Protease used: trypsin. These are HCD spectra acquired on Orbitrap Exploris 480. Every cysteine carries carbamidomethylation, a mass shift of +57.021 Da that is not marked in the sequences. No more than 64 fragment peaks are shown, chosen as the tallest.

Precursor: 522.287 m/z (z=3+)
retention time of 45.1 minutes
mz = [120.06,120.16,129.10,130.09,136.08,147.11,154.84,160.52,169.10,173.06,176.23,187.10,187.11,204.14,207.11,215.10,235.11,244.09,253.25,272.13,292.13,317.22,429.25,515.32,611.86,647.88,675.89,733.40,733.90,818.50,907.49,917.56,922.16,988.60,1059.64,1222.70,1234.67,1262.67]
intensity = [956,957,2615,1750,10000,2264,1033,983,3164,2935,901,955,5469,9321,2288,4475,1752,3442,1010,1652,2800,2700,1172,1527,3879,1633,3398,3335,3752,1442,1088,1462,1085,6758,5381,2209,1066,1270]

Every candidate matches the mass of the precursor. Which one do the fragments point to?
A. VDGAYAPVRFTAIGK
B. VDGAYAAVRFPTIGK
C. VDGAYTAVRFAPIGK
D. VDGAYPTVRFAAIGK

B, that is, VDGAYAAVRFPTIGK.

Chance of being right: 99%
Peak annotations: 147.11 = y1; 204.14 = y2; 317.22 = y3; 515.32 = y5; 818.50 = y7; 917.56 = y8; 988.60 = y9; 1059.64 = y10; 1222.70 = y11; 611.86 = y11(2+); 675.89 = y13(2+); 733.40 = y14(2+); 215.10 = b2; 272.13 = b3; 129.10 = y1-H2O; 130.09 = y1-NH3; 187.11 = a2; 173.06 = internal-DG; 207.11 = internal-AY-CO; 235.11 = internal-AY; 244.09 = internal-DGA; 292.13 = internal-GAY; 136.08 = immonium Y; 733.90 = y14(2+) M+1